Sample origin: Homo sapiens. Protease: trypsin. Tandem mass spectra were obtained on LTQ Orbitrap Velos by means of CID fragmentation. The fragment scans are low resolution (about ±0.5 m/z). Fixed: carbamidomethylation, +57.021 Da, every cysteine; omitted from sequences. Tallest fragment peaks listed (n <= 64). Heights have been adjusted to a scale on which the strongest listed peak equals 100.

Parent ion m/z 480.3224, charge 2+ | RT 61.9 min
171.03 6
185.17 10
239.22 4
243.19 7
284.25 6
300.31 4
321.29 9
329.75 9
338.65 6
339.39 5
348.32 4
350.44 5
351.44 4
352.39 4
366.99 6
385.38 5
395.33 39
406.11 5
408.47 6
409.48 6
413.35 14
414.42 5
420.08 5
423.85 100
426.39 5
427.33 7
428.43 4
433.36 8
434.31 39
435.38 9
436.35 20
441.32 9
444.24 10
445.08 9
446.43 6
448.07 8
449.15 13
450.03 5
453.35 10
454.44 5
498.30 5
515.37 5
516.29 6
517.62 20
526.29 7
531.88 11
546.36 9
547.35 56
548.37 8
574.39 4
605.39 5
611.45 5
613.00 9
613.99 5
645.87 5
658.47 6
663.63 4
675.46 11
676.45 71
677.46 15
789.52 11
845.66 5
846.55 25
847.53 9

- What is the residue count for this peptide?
  Peptide length = 8 residues.

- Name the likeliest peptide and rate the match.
    IGIEIIK(+8)R(+10) [firm, 99%]

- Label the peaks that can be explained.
  185.17 y1 +R(+10), 321.29 y2 +K(+8), 434.31 y3 +I, 547.35 y4 +I, 676.45 y5 +E, 789.52 y6 +I, 395.33 y6^2, 846.55 y7 +G, 423.85 y7^2, 171.03 b2 +IG, 284.25 b3 +I, 413.35 b4 +E, 526.29 b5 +I, 658.47 y5-H2O, 329.75 y5-H2O^2, 498.30 a5, 611.45 a6, 414.42 b4 M+1, 435.38 y3 M+1, 548.37 y4 M+1, 677.46 y5 M+1, 847.53 y7 M+1

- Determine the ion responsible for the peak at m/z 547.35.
  m/z 547.35 is identified as y4, representing the last 4 residues (IIKR), charge 1+.